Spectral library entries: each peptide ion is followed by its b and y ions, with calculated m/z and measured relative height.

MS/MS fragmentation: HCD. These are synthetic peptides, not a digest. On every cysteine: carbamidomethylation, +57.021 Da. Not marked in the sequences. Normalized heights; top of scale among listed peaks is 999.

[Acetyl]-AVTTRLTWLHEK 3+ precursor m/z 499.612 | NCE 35
• 147.11  80 y1
• 213.12  100 b2
• 276.16  180 y2
• 413.21  260 y3
• 415.22  70 b4
• 526.30  90 y4
• 541.81  30 y8²⁺
• 571.32  30 b5
• 592.33  280 y9²⁺
• 642.86  999 y10²⁺
• 692.39  270 y11²⁺
• 712.38  60 y5
• 785.45  20 b7
• 813.43  40 y6
• 926.51  40 y7

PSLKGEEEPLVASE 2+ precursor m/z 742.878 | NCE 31
• 148.06  390 y1
• 185.09  60 b2
• 235.09  719 y2
• 298.18  40 b3
• 306.13  240 y3
• 405.20  100 y4
• 426.27  80 b4
• 435.71  70 b8²⁺
• 483.29  20 b5
• 484.24  999 b9²⁺
• 518.28  40 y5
• 540.78  729 b10²⁺
• 590.32  430 b11²⁺
• 612.34  100 b6
• 615.33  150 y6
• 625.83  150 b12²⁺
• 669.35  60 b13²⁺
• 741.38  120 b7
• 744.38  30 y7
• 870.42  509 b8
• 967.47  40 b9
• 1080.56  490 b10
• 1179.63  360 b11
• 1250.66  150 b12

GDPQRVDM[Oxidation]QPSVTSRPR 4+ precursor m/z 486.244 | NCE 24
• 173.06  101 b2
• 450.26  188 y8²⁺
• 514.29  29 y9²⁺
• 515.60  43 y13³⁺
• 522.23  14 b9²⁺
• 558.29  58 y14³⁺
• 587.80  43 y10²⁺
• 590.64  999 y15³⁺
• 645.32  29 y11²⁺

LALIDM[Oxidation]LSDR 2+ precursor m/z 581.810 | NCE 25
• 175.12  40 y1
• 185.13  526 b2
• 290.15  40 y2
• 298.21  513 b3
• 376.67  40 y6²⁺
• 377.18  135 y3
• 411.30  108 b4
• 433.21  122 y7²⁺
• 489.75  823 y8²⁺
• 525.27  175 y9²⁺
• 526.32  27 b5
• 637.30  135 y5
• 673.36  40 b6
• 752.32  999 y6
• 786.44  40 b7
• 865.41  648 y7
• 978.49  432 y8
• 1049.53  149 y9